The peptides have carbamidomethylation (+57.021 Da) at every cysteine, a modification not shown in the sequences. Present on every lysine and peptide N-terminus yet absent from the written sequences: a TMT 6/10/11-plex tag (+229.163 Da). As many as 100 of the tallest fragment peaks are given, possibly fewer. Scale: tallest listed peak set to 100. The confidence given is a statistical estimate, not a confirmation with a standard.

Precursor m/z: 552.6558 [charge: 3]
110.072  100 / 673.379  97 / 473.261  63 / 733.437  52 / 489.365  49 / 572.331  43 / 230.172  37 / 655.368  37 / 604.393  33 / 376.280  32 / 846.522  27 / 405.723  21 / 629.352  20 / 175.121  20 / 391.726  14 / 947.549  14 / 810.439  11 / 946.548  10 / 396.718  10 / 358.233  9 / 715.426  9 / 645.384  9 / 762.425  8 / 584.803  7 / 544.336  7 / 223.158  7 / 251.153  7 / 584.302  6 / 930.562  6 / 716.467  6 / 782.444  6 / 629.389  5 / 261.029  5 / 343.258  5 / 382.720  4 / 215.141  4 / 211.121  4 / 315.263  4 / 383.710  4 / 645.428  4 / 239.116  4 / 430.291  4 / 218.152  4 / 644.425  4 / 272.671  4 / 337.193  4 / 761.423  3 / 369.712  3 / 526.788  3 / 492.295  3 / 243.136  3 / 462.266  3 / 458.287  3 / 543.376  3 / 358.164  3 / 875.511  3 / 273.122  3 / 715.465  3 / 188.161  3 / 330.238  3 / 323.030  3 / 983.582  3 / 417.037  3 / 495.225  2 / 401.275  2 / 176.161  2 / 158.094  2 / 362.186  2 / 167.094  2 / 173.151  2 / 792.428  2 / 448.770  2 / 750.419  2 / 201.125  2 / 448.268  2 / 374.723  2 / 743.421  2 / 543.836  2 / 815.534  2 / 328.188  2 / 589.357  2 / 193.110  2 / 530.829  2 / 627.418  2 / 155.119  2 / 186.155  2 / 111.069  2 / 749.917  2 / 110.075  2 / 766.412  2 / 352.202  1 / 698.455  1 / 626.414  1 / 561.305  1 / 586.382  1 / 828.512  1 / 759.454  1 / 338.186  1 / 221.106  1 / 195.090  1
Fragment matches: {"imm(H)": 110.072, "int(VT)": 201.125, "int(TH-CO)": 211.121, "int(LE-CO)": 215.141, "int(TH-H2O)": 221.106, "int(HL-CO)": 223.158, "tag ion": 230.172, "int(TH)": 239.116, "int(LE)": 243.136, "int(HL)": 251.153, "a1": 330.238, "int(VTH)": 338.186, "int(THL)": 352.202, "int(LED)": 358.164, "b1": 358.233, "y1": 376.280, "b5-H2O 2+": 396.718, "b5 2+": 405.723, "b6 2+": 462.266, "b2": 473.261, "y2": 489.365, "y6 2+": 492.295, "int(HLED)": 495.225, "b7 2+": 526.788, "a3": 544.336, "b3": 572.331, "b8 2+": 584.302, "b8 2+ 13C": 584.803, "y3-H2O": 586.382, "y3": 604.393, "a4": 645.384, "b4-H2O": 655.368, "b4": 673.379, "y4-H2O": 715.426, "y4": 733.437, "a5": 782.444, "b5-H2O": 792.428, "b5": 810.439, "y5-H2O": 828.512, "y5": 846.522, "y6": 983.582}
Putative IDs:
  QDVTHLEDLK	very high
Modifications: only the fixed ones
Chemical formula: C67[13C]8H124N16[15N]2O23
Precursor mass error: +9.6 ppm
Matched intensity: 76%
Bond coverage: 9 of 9
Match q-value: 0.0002
Taxon: Desulfitobacterium hafniense
Neutral mass: 1654.946 Da

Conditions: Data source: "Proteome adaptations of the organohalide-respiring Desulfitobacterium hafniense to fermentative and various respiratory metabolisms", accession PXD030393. The biological material was derived from Desulfitobacterium hafniense DCB-2. Conditions of this sample: strain: DCB-2; material: cells; extract: OFF-Gel peptide fraction; fraction: 02. Peptides were produced with trypsin as the protease. The measurements used Orbitrap Fusion Lumos as the mass spectrometer and HCD for fragmentation.